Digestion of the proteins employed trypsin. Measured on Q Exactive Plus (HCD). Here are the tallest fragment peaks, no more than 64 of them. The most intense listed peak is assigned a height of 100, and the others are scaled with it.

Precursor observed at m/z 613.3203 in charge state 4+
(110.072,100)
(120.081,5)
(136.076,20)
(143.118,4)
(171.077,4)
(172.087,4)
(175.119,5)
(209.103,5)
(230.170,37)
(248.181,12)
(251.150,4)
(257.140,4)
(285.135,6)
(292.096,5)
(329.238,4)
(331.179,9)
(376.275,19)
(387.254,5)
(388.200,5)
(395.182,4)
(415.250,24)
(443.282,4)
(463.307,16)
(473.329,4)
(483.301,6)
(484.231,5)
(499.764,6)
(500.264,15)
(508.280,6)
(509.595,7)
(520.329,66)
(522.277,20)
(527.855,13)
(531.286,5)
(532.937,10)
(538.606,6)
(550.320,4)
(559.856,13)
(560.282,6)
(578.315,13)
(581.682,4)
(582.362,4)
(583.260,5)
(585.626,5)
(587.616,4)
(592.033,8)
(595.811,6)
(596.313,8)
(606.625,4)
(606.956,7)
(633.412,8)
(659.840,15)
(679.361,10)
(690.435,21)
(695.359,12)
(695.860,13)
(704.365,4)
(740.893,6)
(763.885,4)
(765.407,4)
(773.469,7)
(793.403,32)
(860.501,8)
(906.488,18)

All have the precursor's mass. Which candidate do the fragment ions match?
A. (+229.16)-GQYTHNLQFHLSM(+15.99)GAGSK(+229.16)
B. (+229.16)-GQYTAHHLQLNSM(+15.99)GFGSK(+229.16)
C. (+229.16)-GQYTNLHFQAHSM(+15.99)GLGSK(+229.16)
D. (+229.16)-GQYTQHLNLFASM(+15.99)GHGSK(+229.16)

Option C. Compare the matched b and y ions: 9 for A, 6 for B, 21 for C and 6 for D.

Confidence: 0.98
Annotation: H immonium 110.072 | F immonium 120.081 | Y immonium 136.076 | internal AH 209.103 | intact tag 230.170 | internal LH 251.150 | internal HF-CO 257.140 | internal HF 285.135 | internal SM(+15.99)G 292.096 | y1+ 376.275 | a2+ 387.254 | b2+ 415.250 | y2+ 463.307 | internal HFQA 484.231 | b11+++ 509.595 | y3+ 520.329 | b7++ 522.277 | y8++ 531.286 | b12+++ 538.606 | a3+ 550.320 | b3+ 578.315 | b13+++ 587.616 | b8++ 595.811 | b8++ 13C 596.313 | b14+++ 606.625 | b14+++ 13C 606.956 | y4+ 633.412 | b9++ 659.840 | b4+ 679.361 | y5+ 690.435 | b10++ 695.359 | b10++ 13C 695.860 | y11++ 704.365 | b11++ 763.885 | a5+ 765.407 | y6-CH4SO+ 773.469 | b5+ 793.403 | y7-CH4SO+ 860.501 | b6+ 906.488